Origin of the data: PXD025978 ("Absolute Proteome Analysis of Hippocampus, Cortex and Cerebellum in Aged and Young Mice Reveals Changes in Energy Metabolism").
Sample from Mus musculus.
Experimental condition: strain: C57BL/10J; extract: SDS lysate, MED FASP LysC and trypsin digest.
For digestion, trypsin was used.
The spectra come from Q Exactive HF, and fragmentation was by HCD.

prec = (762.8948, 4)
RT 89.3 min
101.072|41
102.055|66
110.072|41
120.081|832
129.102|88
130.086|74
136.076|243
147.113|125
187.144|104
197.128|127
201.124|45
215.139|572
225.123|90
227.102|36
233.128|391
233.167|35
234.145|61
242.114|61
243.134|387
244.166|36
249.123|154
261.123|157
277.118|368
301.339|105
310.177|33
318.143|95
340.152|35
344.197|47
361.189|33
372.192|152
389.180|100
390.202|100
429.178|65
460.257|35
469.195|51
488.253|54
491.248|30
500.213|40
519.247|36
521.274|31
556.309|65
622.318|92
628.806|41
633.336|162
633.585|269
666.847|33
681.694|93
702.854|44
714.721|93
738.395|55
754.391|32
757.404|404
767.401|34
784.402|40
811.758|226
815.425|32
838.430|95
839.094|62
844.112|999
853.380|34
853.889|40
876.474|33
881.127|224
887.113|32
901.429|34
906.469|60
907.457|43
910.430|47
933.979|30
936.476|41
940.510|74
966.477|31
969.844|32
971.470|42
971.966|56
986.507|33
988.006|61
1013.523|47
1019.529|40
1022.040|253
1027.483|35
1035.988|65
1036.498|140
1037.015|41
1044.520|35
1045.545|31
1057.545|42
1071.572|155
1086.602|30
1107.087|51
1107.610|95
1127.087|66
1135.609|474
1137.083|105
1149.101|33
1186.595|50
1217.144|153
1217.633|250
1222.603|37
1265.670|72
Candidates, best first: {"ELFEPYGAVYQINVLRDRSQNPPQSK": "99%"}
Elemental formula: C136H210N38O42; Precursor error: +1.2 ppm; Cleavages seen: 14 of 25; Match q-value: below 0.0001; Organism: Mus musculus; Precursor neutral mass: 3047.550 Da
Peak annotations: 844.112 (y(22)(3+)), 120.081 (imm(F)), 215.139 (a(2)), 1135.609 (y(20)(2+)), 757.404 (y(20)(3+)), 233.128 (int(PY-CO)), 243.134 (b(2)), 277.118 (int(FE)), 1022.040 (y(17)(2+)), 136.076 (imm(Y)), 811.758 (y(21)(3+)), 261.123 (int(PY)), 1071.572 (y(18)(2+)), 249.123 (int(FE-CO)), 1217.144 (y(21)(2+)), 372.192 (b(3)-H2O), 147.113 (y(1)), 389.180 (int(PYGA)), 390.202 (b(3)), 318.143 (int(PYG)), 714.721 (y(18)(3+)), 681.694 (y(17)(3+)), 225.123 (b(2)-H2O), 129.102 (y(1)-H2O), 940.510 (y(16)(2+)), 130.086 (y(1)-NH3), 1265.670 (y(22)(2+)), 1127.087 (y(20)-NH3(2+)), 102.055 (a(1)), 556.309 (y(5)), 234.145 (y(2)), 738.395 (y(19)(3+)), 488.253 (int(PYGAV)), 1107.087 (y(19)(2+)), 1013.523 (y(17)-NH3(2+)), 344.197 (y(3)-H2O), 101.072 (imm(Q)), 227.102 (int(EP)), 519.247 (b(4)), 876.474 (y(15)(2+)), 887.113 (y(23)(3+)), 754.391 (y(13)-NH3(2+)), 521.274 (y(9)(2+)), 491.248 (a(4))